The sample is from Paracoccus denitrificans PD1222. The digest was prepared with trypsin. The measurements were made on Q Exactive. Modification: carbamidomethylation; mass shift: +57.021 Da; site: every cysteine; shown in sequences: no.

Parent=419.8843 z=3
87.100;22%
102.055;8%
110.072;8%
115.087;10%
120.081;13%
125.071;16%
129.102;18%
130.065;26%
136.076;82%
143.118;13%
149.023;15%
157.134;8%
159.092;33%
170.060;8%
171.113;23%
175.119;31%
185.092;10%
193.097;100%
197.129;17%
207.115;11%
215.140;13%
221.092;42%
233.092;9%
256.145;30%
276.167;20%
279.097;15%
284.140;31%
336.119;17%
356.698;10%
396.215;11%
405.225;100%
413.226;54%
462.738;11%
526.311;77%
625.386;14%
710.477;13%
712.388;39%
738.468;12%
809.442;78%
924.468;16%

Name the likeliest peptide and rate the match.
IGYDPWLHTR [firm]

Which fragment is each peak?
110.072 [imm(H)]; 136.076 [imm(Y)]; 143.118 [a2]; 159.092 [imm(W)]; 171.113 [b2]; 175.119 [y1]; 193.097 [internal GY-CO]; 207.115 [y3^2]; 221.092 [internal GY]; 256.145 [internal PW-CO]; 276.167 [y2]; 279.097 [internal YD]; 284.140 [internal PW]; 336.119 [internal GYD]; 356.698 [y5^2]; 396.215 [y6-H2O^2]; 405.225 [y6^2]; 413.226 [y3]; 462.738 [y7^2]; 526.311 [y4]; 712.388 [y5]; 809.442 [y6]; 924.468 [y7]

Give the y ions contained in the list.
y1, y2, y3, y4, y5, y6 and y7.

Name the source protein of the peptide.
Peptidase M24 (Pden_2193, A1B441), residues 118 to 127.